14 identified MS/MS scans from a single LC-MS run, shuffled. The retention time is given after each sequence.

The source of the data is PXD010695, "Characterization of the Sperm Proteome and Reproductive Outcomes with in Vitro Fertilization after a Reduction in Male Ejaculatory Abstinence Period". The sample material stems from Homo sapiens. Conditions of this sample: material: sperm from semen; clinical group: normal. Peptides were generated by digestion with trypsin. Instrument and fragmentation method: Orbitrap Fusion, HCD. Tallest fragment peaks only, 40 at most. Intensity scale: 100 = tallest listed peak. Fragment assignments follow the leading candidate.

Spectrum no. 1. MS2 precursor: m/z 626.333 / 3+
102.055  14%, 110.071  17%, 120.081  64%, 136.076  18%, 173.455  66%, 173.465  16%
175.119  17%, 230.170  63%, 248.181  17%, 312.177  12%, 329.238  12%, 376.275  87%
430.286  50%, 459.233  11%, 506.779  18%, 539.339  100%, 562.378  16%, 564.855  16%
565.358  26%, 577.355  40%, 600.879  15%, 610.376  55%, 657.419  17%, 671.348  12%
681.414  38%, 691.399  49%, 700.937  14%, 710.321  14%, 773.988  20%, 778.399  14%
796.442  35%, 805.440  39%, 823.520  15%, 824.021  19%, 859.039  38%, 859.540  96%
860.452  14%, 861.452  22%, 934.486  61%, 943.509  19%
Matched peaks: 102.055 -> imm E, 120.081 -> imm F, 136.076 -> imm Y, 230.170 -> intact tag, 376.275 -> y1, 430.286 -> b2, 539.339 -> y2, 577.355 -> b3, 610.376 -> y3, 681.414 -> y4, 691.399 -> b4, 796.442 -> y5, 805.440 -> b5, 934.486 -> b6, 943.509 -> y6
Suggested sequence: (+229.16)-TVFNNEFDAAYK(+229.16)
Reliability: 99%
Eluted at 27.6 min

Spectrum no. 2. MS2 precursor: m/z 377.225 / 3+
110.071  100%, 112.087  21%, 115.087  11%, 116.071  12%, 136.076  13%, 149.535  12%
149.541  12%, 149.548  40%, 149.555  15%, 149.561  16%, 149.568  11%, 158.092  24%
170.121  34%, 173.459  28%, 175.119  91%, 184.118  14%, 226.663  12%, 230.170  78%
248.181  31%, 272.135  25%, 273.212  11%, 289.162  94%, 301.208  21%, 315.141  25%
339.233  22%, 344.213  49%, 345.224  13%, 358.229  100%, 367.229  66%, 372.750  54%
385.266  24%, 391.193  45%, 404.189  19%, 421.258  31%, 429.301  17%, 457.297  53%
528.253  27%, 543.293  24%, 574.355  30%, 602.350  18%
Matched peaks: 112.087 -> imm R-NH3, 158.092 -> y1-NH3, 175.119 -> y1, 230.170 -> intact tag, 272.135 -> y2-NH3, 289.162 -> y2, 344.213 -> b1, 404.189 -> y3, 421.258 -> b5 2+, 429.301 -> a2, 457.297 -> b2
Suggested sequence: (+229.16)-NLIRDNR
Reliability: 98%
Eluted at 11.8 min

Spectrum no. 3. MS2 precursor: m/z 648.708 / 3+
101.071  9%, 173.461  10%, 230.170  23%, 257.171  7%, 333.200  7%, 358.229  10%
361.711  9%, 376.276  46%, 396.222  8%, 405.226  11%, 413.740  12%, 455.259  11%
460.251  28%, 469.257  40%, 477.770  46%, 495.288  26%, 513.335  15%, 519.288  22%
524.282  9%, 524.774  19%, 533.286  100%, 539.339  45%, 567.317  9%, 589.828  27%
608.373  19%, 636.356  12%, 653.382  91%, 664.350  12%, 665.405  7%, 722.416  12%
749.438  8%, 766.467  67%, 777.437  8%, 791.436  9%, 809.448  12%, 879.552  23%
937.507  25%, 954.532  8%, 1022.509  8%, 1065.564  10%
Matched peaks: 101.071 -> imm Q, 230.170 -> intact tag, 333.200 -> b4 2+, 358.229 -> b1, 361.711 -> b5 2+, 376.276 -> y1, 396.222 -> b6-H2O 2+, 405.226 -> b6 2+, 460.251 -> b7-H2O 2+, 469.257 -> b7 2+, 495.288 -> b2, 524.282 -> b8-H2O 2+, 524.774 -> b8-NH3 2+, 533.286 -> b8 2+, 539.339 -> y2, 589.828 -> b9 2+, 608.373 -> b3, 636.356 -> y3-NH3, 653.382 -> y3, 722.416 -> b5, 749.438 -> y4-NH3, 766.467 -> y4, 791.436 -> b6-H2O, 809.448 -> b6, 879.552 -> y5, 937.507 -> b7, 1065.564 -> b8
Suggested sequence: (+229.16)-QHLGGSQQLLNYK(+229.16)
Reliability: 99%
Eluted at 20.4 min

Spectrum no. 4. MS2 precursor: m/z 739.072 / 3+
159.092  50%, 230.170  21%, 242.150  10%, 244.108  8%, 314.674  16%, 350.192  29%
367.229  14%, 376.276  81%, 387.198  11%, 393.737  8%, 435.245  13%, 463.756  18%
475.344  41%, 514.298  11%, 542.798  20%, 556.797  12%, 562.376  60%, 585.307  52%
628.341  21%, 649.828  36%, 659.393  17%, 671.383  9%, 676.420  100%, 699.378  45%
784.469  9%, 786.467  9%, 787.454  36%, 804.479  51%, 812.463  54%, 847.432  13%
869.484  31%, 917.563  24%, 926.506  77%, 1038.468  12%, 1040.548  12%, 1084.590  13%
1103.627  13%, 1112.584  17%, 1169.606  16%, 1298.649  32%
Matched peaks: 159.092 -> imm W, 230.170 -> intact tag, 242.150 -> internal LQ, 244.108 -> internal GW, 314.674 -> b3 2+, 350.192 -> b4 2+, 367.229 -> b1, 376.276 -> y1, 393.737 -> y5-H2O 2+, 435.245 -> b6 2+, 463.756 -> b7 2+, 475.344 -> y2, 514.298 -> b2, 556.797 -> b8 2+, 562.376 -> y3, 585.307 -> b9 2+, 628.341 -> b3, 649.828 -> b10 2+, 659.393 -> y4-NH3, 671.383 -> a4, 676.420 -> y4, 699.378 -> b4, 784.469 -> a5, 786.467 -> y5-H2O, 787.454 -> y5-NH3, 804.479 -> y5, 812.463 -> b5, 869.484 -> b6, 917.563 -> y6, 926.506 -> b7, 1084.590 -> a8, 1103.627 -> y8, 1112.584 -> b8, 1169.606 -> b9, 1298.649 -> b10
Suggested sequence: (+229.16)-HFNALGGWGELQNSVK(+229.16)
Reliability: 99%
Eluted at 27.8 min

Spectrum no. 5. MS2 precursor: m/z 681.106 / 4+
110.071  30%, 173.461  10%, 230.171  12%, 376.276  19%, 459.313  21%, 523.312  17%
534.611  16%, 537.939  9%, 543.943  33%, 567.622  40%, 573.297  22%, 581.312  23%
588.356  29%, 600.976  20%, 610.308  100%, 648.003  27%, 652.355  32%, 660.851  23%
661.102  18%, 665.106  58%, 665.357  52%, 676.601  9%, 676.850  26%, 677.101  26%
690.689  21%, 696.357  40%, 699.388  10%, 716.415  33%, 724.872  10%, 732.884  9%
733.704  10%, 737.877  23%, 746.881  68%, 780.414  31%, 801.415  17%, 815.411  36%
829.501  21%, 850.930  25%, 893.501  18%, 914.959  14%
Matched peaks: 110.071 -> imm H, 230.171 -> intact tag, 376.276 -> y1, 459.313 -> y2-CH4SO, 523.312 -> y2, 543.943 -> b10 3+, 567.622 -> b11 3+, 581.312 -> b6 2+, 588.356 -> y3-CH4SO, 610.308 -> b12 3+, 648.003 -> b13 3+, 652.355 -> y3, 665.106 -> precursor-CH4SO 4+, 665.357 -> precursor-CH4SO 4+ isotope, 676.601 -> precursor-H2O 4+, 676.850 -> precursor-NH3 4+, 677.101 -> precursor-NH3 4+ isotope, 690.689 -> b14 3+, 696.357 -> b8 2+, 716.415 -> y4-CH4SO, 733.704 -> b15 3+, 737.877 -> b9-H2O 2+, 746.881 -> b9 2+, 780.414 -> y4, 815.411 -> b10 2+, 829.501 -> y5-CH4SO, 850.930 -> b11 2+, 893.501 -> y5, 914.959 -> b12 2+
Suggested sequence: (+229.16)-ESNEK(+229.16)DTETHAQLQEM(+15.99)K(+229.16)
Reliability: 99%
Eluted at 13.3 min

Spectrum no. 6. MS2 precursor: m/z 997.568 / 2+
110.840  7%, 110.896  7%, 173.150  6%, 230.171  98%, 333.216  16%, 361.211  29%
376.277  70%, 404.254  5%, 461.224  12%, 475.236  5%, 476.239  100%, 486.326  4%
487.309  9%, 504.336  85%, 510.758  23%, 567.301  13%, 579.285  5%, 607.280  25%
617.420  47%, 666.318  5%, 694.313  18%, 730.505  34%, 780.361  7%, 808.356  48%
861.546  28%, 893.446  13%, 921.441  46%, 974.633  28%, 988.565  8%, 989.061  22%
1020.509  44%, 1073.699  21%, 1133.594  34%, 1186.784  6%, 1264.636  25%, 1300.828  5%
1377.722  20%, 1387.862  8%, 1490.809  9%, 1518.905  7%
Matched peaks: 230.171 -> intact tag, 333.216 -> a1, 361.211 -> b1, 376.277 -> y1, 476.239 -> b2, 486.326 -> y2-H2O, 487.309 -> y2-NH3, 504.336 -> y2, 579.285 -> a3, 607.280 -> b3, 617.420 -> y3, 666.318 -> a4, 694.313 -> b4, 730.505 -> y4, 780.361 -> a5, 808.356 -> b5, 861.546 -> y5, 893.446 -> a6, 921.441 -> b6, 974.633 -> y6, 988.565 -> precursor-H2O 2+, 989.061 -> precursor-NH3 2+, 1020.509 -> b7, 1073.699 -> y7, 1133.594 -> b8, 1186.784 -> y8, 1264.636 -> b9, 1300.828 -> y9, 1377.722 -> b10, 1387.862 -> y10, 1490.809 -> b11, 1518.905 -> y11
Suggested sequence: (+229.16)-MDMSNIVLMLIQK(+229.16)
Reliability: 99%
Eluted at 38.6 min

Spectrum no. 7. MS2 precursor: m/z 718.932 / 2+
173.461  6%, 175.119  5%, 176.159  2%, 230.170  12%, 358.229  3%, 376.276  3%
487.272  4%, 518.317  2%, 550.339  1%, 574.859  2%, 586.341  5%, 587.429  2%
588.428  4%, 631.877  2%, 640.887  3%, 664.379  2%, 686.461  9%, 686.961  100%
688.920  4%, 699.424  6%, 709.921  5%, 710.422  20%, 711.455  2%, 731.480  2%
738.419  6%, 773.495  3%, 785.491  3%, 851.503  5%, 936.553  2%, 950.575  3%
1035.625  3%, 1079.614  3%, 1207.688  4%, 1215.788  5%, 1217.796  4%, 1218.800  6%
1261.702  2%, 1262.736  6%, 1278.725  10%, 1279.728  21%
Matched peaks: 175.119 -> y1, 230.170 -> intact tag, 518.317 -> b5 2+, 574.859 -> b6 2+, 631.877 -> b7 2+, 664.379 -> y5, 710.422 -> precursor-NH3 2+, 773.495 -> b3, 936.553 -> b4, 1035.625 -> b5
Suggested sequence: (+229.16)-GK(+229.16)EYVLNR
Reliability: 95%
Probable second peptide in the scan: (+229.16)-QEVISTSSK(+229.16), charge 2, m/z 718.92; its peaks: 376.276 -> y1, 487.272 -> b2, 550.339 -> y3, 586.341 -> b3, 699.424 -> b4, 738.419 -> y5, 851.503 -> y6, 950.575 -> y7, 1079.614 -> y8
Eluted at 16.6 min

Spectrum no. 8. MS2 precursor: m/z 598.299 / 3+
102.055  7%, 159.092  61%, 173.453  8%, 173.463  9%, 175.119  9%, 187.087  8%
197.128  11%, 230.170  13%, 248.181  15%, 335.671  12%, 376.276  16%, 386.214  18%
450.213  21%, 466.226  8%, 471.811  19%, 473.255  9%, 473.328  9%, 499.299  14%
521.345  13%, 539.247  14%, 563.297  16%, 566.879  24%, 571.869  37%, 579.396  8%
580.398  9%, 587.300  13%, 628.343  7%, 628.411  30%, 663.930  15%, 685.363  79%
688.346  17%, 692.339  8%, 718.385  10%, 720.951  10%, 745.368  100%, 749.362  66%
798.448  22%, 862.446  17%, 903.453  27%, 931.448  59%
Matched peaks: 102.055 -> imm E, 159.092 -> imm W, 175.119 -> y1, 230.170 -> intact tag, 386.214 -> y4-CH4SO, 450.213 -> y4, 473.255 -> b2, 499.299 -> y5-CH4SO, 563.297 -> y5, 587.300 -> b3, 628.343 -> y6-CH4SO, 685.363 -> y7-CH4SO, 688.346 -> b4, 692.339 -> y6, 745.368 -> b5, 749.362 -> y7, 798.448 -> y8-CH4SO, 862.446 -> y8, 903.453 -> a6, 931.448 -> b6
Suggested sequence: (+229.16)-DQNTGWIGELGAM(+15.99)R
Reliability: 99%
Eluted at 26.5 min

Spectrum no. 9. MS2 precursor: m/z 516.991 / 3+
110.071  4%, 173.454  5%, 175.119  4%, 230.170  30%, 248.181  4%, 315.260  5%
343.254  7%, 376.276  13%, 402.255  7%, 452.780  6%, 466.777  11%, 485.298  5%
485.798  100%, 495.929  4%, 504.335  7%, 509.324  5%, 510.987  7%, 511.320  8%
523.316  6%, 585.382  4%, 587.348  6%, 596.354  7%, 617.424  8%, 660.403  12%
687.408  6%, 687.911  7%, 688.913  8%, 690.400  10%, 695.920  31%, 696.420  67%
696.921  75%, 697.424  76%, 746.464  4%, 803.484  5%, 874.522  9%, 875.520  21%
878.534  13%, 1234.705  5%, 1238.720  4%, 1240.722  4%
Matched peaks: 230.170 -> intact tag, 376.276 -> y1, 402.255 -> b3 2+, 466.777 -> b4 2+, 504.335 -> y2, 510.987 -> precursor-H2O 3+, 511.320 -> precursor-NH3 3+, 523.316 -> b5 2+, 587.348 -> b6 2+, 617.424 -> y3, 746.464 -> y4
Suggested sequence: (+229.16)-SK(+229.16)EELQK(+229.16)
Reliability: 98%
Eluted at 15.1 min

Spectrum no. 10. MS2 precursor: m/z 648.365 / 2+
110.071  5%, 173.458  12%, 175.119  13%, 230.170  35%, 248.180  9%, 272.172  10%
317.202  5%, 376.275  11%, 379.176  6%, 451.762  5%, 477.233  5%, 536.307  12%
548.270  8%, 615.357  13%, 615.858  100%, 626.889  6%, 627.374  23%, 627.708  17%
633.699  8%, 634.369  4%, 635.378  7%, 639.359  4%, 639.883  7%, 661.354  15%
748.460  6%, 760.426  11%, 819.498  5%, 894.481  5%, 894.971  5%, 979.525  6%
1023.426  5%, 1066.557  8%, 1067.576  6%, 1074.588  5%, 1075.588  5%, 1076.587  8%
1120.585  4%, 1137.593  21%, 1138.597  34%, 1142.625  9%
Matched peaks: 230.170 -> intact tag, 317.202 -> b1, 376.275 -> y1, 477.233 -> b2, 536.307 -> y2, 548.270 -> b3, 635.378 -> y3, 639.359 -> precursor-H2O 2+, 661.354 -> b4, 748.460 -> y4, 760.426 -> b5, 819.498 -> y5, 979.525 -> y6
Suggested sequence: (+229.16)-SC(+57.02)ALVC(+57.02)K(+229.16)
Reliability: 99%
Eluted at 18.4 min

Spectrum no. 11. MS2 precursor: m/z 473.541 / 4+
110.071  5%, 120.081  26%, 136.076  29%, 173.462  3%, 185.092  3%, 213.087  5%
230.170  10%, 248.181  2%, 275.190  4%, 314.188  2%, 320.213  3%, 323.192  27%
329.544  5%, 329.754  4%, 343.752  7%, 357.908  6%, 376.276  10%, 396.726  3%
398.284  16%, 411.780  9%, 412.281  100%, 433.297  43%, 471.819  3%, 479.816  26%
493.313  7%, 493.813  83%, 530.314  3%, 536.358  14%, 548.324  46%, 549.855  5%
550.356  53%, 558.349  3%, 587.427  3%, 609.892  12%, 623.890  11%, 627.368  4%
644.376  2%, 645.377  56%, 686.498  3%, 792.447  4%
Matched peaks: 110.071 -> imm H, 120.081 -> imm F, 136.076 -> imm Y, 185.092 -> internal PD-CO, 213.087 -> internal PD, 230.170 -> intact tag, 275.190 -> b3 3+, 314.188 -> y4-H2O 2+, 323.192 -> y4 2+, 329.544 -> b4 3+, 343.752 -> b2 2+, 376.276 -> y1, 396.726 -> y5 2+, 412.281 -> b3 2+, 433.297 -> y2, 493.813 -> b4 2+, 530.314 -> y3-H2O, 548.324 -> y3, 550.356 -> b5 2+, 587.427 -> b1, 623.890 -> b6 2+, 627.368 -> y4-H2O, 645.377 -> y4, 686.498 -> b2, 792.447 -> y5
Suggested sequence: (+229.16)-K(+229.16)VHYLFPDGK(+229.16)
Reliability: 99%
Eluted at 21.2 min

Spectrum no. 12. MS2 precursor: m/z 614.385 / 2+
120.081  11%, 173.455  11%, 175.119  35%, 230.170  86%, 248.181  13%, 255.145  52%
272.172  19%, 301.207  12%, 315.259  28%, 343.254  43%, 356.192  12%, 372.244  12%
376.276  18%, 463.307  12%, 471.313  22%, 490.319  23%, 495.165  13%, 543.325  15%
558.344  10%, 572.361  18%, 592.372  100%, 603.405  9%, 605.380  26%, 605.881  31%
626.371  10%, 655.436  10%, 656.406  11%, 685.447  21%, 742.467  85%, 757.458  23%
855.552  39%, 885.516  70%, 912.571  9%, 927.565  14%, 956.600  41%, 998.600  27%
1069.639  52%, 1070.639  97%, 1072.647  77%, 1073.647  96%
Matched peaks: 175.119 -> y1, 230.170 -> intact tag, 255.145 -> y2-NH3, 272.172 -> y2, 315.259 -> a1, 343.254 -> b1, 356.192 -> y3-NH3, 471.313 -> b2, 543.325 -> y5, 572.361 -> b3, 605.380 -> precursor-H2O 2+, 605.881 -> precursor-H2O 2+ isotope, 656.406 -> y6, 685.447 -> b4, 742.467 -> b5, 757.458 -> y7, 855.552 -> b6, 885.516 -> y8, 956.600 -> b7
Suggested sequence: (+229.16)-IQTLGITPR
Reliability: 99%
Eluted at 23.4 min

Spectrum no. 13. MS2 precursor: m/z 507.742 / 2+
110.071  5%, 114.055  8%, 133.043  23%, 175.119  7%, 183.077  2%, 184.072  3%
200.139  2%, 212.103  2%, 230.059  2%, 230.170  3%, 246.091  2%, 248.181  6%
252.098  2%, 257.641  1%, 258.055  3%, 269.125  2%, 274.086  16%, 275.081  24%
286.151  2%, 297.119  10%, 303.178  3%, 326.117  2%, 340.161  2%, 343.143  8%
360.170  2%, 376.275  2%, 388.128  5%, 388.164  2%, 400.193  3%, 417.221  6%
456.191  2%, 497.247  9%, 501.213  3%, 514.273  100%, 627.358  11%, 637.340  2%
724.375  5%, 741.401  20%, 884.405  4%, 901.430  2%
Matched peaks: 114.055 -> b1, 133.043 -> imm C(cam), 175.119 -> y1, 212.103 -> internal PN, 246.091 -> a2, 257.641 -> y4 2+, 274.086 -> b2, 275.081 -> internal C(+57.02)N, 286.151 -> y2-NH3, 303.178 -> y2, 340.161 -> internal PNQ, 388.128 -> b3, 388.164 -> internal C(+57.02)NI, 400.193 -> y3-NH3, 417.221 -> y3, 497.247 -> y4-NH3, 501.213 -> b4, 514.273 -> y4, 627.358 -> y5, 724.375 -> y6-NH3, 741.401 -> y6, 884.405 -> y7-NH3, 901.430 -> y7
Suggested sequence: (+42.01)-AC(+57.02)NIPNQR
Reliability: 99%
Eluted at 13.1 min

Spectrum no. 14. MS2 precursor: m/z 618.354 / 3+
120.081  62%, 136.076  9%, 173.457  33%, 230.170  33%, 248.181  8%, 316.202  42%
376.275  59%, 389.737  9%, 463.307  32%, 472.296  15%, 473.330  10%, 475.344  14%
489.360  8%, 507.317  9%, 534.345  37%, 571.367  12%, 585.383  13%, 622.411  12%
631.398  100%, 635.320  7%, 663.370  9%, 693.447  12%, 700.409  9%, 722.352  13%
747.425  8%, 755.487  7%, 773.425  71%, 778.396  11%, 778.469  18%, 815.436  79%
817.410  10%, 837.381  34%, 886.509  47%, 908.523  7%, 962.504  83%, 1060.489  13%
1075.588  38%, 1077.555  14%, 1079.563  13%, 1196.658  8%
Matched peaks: 120.081 -> imm F, 230.170 -> intact tag, 316.202 -> y4 2+, 376.275 -> y1, 389.737 -> y5 2+, 463.307 -> y2, 472.296 -> b2, 534.345 -> y3, 585.383 -> b3, 631.398 -> y4, 700.409 -> b4, 778.469 -> y5, 815.436 -> b5, 962.504 -> b6, 1075.588 -> b7
Suggested sequence: (+229.16)-ELIDDFIFPASK(+229.16)
Reliability: 99%
Eluted at 35.6 min